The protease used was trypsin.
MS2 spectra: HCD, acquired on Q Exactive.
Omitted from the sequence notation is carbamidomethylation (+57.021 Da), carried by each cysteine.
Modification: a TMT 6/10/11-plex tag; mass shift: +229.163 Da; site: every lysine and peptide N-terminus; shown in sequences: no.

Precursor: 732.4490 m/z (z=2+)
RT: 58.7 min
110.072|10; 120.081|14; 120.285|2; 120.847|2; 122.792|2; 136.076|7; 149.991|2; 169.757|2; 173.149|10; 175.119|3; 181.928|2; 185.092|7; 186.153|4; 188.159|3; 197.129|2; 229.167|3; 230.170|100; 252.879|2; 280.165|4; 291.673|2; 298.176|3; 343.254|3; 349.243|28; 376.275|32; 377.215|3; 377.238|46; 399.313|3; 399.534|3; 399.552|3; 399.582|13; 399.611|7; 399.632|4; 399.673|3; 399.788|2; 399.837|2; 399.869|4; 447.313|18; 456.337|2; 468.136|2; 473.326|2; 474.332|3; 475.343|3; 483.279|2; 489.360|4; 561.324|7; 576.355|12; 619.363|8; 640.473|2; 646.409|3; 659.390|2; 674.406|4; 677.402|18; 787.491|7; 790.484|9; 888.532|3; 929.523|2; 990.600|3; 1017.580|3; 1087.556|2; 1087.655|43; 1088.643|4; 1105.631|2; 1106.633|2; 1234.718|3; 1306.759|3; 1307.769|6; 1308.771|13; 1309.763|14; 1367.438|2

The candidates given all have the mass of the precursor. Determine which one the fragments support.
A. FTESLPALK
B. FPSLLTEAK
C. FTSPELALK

The answer is B, FPSLLTEAK.

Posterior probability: 99%
Ions assigned:
376.275: y1
447.313: y2
576.355: y3
677.402: y4
790.484: y5
990.600: y7
1087.655: y8
377.238: b1
561.324: b3
674.406: b4
787.491: b5
888.532: b6
1017.580: b7
659.390: y4-H2O
349.243: a1
646.409: a4
185.092: internal-PS
280.165: internal-PSL-H2O
298.176: internal-PSL
120.081: immonium F
230.170: cleaved tag